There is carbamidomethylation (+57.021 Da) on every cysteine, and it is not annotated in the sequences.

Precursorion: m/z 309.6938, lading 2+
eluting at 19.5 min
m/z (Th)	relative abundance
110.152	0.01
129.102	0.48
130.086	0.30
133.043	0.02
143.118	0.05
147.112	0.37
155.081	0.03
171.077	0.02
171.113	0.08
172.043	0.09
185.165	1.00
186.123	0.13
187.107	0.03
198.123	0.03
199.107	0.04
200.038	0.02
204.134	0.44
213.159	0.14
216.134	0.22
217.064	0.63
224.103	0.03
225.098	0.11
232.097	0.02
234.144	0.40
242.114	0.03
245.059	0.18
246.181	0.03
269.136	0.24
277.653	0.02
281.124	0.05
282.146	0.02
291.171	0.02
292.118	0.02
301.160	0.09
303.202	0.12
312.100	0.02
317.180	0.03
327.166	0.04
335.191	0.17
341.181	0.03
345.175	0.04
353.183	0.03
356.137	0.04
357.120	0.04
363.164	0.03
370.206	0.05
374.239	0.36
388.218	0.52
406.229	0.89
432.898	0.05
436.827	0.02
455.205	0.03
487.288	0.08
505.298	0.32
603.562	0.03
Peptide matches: {"LVATSK": 0.80, "IVATSK": 0.20}
Leucine and isoleucine cannot be told apart here.
Assignments (first sequence): [(147.112, "y1"), (234.144, "y2"), (335.191, "y3"), (406.229, "y4"), (505.298, "y5"), (213.159, "b2"), (129.102, "y1-H2O"), (130.086, "y1-NH3"), (216.134, "y2-H2O"), (317.180, "y3-H2O"), (388.218, "y4-H2O"), (487.288, "y5-H2O"), (185.165, "a2"), (143.118, "VA-CO internal"), (171.113, "VA internal")]

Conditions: The origin of the sample is Homo sapiens. Proteins were cut into peptides with trypsin. The technique used to fragment the peptides was HCD.